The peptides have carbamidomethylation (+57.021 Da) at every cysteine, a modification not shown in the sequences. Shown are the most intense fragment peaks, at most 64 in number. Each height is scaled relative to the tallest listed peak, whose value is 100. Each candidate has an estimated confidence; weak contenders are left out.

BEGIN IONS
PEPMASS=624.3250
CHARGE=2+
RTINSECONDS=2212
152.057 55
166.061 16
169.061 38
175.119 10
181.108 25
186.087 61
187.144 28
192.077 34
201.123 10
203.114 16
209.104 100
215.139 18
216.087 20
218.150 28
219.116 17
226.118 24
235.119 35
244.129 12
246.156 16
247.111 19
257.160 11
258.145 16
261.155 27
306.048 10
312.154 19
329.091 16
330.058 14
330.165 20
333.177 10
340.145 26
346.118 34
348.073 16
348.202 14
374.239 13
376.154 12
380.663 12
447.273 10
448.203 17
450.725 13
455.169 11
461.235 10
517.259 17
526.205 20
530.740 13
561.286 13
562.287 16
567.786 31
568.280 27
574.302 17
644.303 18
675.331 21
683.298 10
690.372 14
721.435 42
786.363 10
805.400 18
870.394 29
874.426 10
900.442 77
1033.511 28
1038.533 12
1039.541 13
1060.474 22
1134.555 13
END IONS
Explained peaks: 187.14 [a2], 215.14 [b2], 244.13 [y2-NH3], 261.16 [y2], 312.15 [b3-H2O], 330.17 [b3], 461.24 [y4], 517.26 [y9++], 562.29 [y5], 567.79 [y10++], 690.37 [y6], 805.40 [y7], 1033.51 [y9], 1134.56 [y10]
Putative IDs:
- ITDLDKTAENK | 99%
Theoretical neutral mass: 1246.6405 Da; Precursor mass error: -4.0 ppm; Backbone bonds with an ion: 8 of 10; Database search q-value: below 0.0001; Taxon: Ruegeria pomeroyi; Neutral mass: 1246.635 Da; Order not shown by the fragments: A8-E9, N10-K11
Probable co-eluting peptide: GQCPQNLDDAK [z=2] - 186.09 [b2], 218.15 [y2], 333.18 [y3], 346.12 [b3], 448.20 [y4], 561.29 [y5], 675.33 [y6], 900.44 [y8], 1060.47 [y9]

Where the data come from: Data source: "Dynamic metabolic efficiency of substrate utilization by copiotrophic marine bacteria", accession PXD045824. Species listed for the study: Alteromonas macleodii and Ruegeria pomeroyi DSS-3. Sample conditions: strain: DSS-3; material: cells; medium: glucose + acetate. The digesting enzyme was trypsin. MS used: Orbitrap Fusion.